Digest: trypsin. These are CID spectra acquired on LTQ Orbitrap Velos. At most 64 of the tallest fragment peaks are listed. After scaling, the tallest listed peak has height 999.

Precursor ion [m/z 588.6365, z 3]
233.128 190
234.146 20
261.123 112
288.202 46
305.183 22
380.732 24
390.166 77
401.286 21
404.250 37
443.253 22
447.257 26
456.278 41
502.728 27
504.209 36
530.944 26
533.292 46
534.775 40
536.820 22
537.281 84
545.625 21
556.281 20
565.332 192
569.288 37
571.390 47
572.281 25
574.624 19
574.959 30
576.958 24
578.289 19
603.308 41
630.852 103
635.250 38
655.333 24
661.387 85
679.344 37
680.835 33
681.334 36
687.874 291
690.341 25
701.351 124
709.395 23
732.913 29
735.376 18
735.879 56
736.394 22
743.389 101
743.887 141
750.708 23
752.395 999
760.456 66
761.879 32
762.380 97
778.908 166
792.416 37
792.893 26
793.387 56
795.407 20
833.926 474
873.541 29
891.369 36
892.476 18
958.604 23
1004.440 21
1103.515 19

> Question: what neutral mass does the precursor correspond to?
Neutral mass = 3 × (m/z − 1.00728) = 1762.888 Da.

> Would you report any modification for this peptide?
No reportable modification.

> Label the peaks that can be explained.
233.128: a2; 234.146: y2; 261.123: b2; 305.183: y3; 380.732: y7++; 390.166: b3; 404.250: y4; 456.278: VKEV internal; 504.209: b4; 533.292: y5; 536.820: y10++; 565.332: y11++; 630.852: y12++; 635.250: b5; 661.387: y6; 680.835: b12++; 681.334: b12++ 13C; 687.874: y13++; 743.389: y14-H2O++; 743.887: y14-NH3++; 752.395: y14++; 760.456: y7; 833.926: y15++; 873.541: y8; 891.369: b8; 1103.515: b10

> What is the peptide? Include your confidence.
PYENMGAQLVKEVASK (confidence 99%)

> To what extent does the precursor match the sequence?
-2.7 ppm, based on a calculated m/z of 588.6381.